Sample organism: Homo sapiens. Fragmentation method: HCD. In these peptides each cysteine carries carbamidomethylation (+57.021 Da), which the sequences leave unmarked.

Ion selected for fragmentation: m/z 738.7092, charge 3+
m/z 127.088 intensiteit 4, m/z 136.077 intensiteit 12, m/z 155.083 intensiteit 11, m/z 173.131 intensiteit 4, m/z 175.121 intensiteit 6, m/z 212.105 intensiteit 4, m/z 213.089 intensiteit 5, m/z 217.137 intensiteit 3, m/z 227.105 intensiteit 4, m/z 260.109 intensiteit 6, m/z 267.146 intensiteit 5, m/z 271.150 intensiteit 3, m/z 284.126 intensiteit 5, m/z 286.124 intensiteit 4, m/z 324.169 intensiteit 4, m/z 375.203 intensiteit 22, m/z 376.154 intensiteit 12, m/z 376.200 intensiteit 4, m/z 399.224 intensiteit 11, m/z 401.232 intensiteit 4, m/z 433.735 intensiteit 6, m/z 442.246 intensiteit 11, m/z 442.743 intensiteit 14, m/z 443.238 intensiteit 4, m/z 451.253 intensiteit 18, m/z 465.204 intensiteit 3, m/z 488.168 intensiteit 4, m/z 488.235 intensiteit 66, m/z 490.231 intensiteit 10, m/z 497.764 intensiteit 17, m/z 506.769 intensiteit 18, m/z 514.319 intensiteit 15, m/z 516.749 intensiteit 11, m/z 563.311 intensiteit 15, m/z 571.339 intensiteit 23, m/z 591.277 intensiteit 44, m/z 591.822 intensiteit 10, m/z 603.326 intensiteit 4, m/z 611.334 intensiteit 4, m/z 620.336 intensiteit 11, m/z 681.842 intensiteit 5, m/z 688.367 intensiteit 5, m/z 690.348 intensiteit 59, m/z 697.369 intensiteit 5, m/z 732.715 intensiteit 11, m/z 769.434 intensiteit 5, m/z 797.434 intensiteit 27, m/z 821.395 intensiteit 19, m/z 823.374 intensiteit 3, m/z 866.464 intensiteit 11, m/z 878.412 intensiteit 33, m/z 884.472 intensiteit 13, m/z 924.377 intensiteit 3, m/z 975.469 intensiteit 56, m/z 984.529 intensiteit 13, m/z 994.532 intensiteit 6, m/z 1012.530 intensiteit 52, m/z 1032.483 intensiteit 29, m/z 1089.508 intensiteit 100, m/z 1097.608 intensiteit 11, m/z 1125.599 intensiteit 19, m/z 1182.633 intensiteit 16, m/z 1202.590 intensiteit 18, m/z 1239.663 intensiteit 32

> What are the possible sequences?
RPFLGPESQLGGPGMVTDAER
Est. probability: 99%

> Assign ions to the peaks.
[(175.121, "y1"), (375.203, "y3"), (490.231, "y4"), (591.277, "y5"), (690.348, "y6"), (821.395, "y7"), (878.412, "y8"), (975.469, "y9"), (488.235, "y9^2"), (1032.483, "y10"), (516.749, "y10^2"), (1089.508, "y11"), (1202.590, "y12"), (401.232, "b3"), (514.319, "b4"), (571.339, "b5"), (797.434, "b7"), (399.224, "b7^2"), (884.472, "b8"), (442.743, "b8^2"), (1012.530, "b9"), (506.769, "b9^2"), (1125.599, "b10"), (563.311, "b10^2"), (1182.633, "b11"), (591.822, "b11^2"), (1239.663, "b12"), (620.336, "b12^2"), (697.369, "b14^2"), (866.464, "b8-18"), (433.735, "b8-18^2"), (994.532, "b9-18"), (497.764, "b9-18^2"), (611.334, "b12-18^2"), (688.367, "b14-18^2"), (984.529, "a9"), (732.715, "precursor-18^3"), (127.088, "int. GP-28"), (155.083, "int. GP"), (212.105, "int. GGP"), (227.105, "int. PE"), (284.126, "int. GPE"), (286.124, "int. PGM")]

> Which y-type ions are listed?
y1, y3, y4, y5, y6, y7, y8, y9, y10, y11 and y12.

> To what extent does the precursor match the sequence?
m/z calculated: 738.7039. Resulting error: +7.2 ppm.

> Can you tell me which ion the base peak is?
m/z 1089.508 is y11: the last 11 residues (GGPGMVTDAER), charge 1+.

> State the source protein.
General transcription factor II-I repeat domain-containing protein 2A (GTF2IRD2, Q86UP8), residues 181 to 201; the same sequence is also encoded elsewhere (other genes: 1).